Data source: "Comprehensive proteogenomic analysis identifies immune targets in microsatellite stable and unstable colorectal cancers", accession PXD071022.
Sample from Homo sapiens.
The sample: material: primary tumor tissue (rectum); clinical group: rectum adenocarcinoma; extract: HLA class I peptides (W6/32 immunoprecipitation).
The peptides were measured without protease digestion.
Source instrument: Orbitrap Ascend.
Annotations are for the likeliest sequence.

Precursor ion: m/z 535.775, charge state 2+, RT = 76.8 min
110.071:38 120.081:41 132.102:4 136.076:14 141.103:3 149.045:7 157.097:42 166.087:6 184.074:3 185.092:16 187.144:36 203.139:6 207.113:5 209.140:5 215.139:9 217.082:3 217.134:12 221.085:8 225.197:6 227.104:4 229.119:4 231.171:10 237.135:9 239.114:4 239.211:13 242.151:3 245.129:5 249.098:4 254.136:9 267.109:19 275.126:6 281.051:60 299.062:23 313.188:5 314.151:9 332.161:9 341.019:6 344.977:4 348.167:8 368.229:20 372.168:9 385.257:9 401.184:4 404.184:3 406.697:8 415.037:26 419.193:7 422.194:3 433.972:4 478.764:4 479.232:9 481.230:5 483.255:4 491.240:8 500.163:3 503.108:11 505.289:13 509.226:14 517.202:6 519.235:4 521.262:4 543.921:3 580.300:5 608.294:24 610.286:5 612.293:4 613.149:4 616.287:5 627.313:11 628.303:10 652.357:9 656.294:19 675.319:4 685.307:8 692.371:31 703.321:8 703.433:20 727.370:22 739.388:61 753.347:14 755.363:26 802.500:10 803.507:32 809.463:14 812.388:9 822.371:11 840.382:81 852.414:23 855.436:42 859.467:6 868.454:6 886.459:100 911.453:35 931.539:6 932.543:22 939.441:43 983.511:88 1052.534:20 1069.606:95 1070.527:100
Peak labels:
mz,ion
132.10,y1 +L
231.17,y2 +V
368.23,y3 +H
505.29,y4 +H
652.36,y5 +F
739.39,y6 +S
886.46,y7 +F
983.51,y8 +P
185.09,b2 +SP
332.16,b3 +F
419.19,b4 +S
703.32,b6 +FH
840.38,b7 +H
939.44,b8 +V
868.45,y7-H2O
483.26,y8-H2O 2+
314.15,b3-H2O
401.18,b4-H2O
685.31,b6-H2O
822.37,b7-H2O
157.10,a2
812.39,a7
911.45,a8
372.17,int SFH
422.19,int FHH
479.23,int PFSF
509.23,int SFHH
519.24,int FSFH
521.26,int FHHV
616.29,int PFSFH
753.35,int PFSFHH
110.07,imm. H
120.08,imm. F
Peptide: SPFSFHHVL
Reliability: 99%
Could also be: -
Mods: none; Calculated mass: 1069.5345 Da; Explained intensity: 44%; Protein match: Integrin beta-7 (ITGB7, P26010); Protein positions: 225-233; Neutral mass: 1069.535 Da; Residues whose order the peaks leave open: none